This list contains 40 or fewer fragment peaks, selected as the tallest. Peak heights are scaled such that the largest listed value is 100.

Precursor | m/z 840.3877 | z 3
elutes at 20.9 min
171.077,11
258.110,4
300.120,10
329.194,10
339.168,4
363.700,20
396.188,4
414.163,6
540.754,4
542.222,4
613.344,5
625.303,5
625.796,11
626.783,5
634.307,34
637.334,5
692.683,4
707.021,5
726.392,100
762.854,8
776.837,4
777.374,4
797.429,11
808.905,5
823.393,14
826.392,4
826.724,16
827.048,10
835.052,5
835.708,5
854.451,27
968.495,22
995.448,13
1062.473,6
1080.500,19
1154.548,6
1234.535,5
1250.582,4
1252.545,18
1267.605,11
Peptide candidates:
1) GDP[Oxidation]GP[Oxidation]AGPKGEP[Oxidation]GSP[Oxidation]GENGAP[Oxidation]GQVGPR (prob. 20%)
2) GDP[Oxidation]GPAGP[Oxidation]KGEP[Oxidation]GSP[Oxidation]GENGAP[Oxidation]GQVGPR (prob. 15%)
3) none of these (prob. 65%)
Peak identities under the best match: P[Oxidation]G internal = 171.077 | a3 = 258.110 | GEP[Oxidation] internal = 300.120 | y3 = 329.194 | P[Oxidation]AGP internal = 339.168 | y7^2+ = 363.700 | b9-18^2+ = 396.188 | P[Oxidation]GEN internal = 414.163 | y11-17^2+ = 540.754 | P[Oxidation]GENGA internal = 542.222 | y6 = 613.344 | y13-18^2+ = 625.303 | y13-17^2+ = 625.796 | b14^2+ = 626.783 | y13^2+ = 634.307 | y7 = 726.392 | y16^2+ = 762.854 | y8 = 797.429 | y9 = 854.451 | y10 = 968.495 | b11 = 995.448 | b14-18 = 1234.535 | y13-17 = 1250.582 | b14 = 1252.545 | y13 = 1267.605

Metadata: The study covers Anolis carolinensis and Pogona vitticeps. Digestion of the proteins employed trypsin. Data were collected with HCD fragmentation on Orbitrap Exploris 480.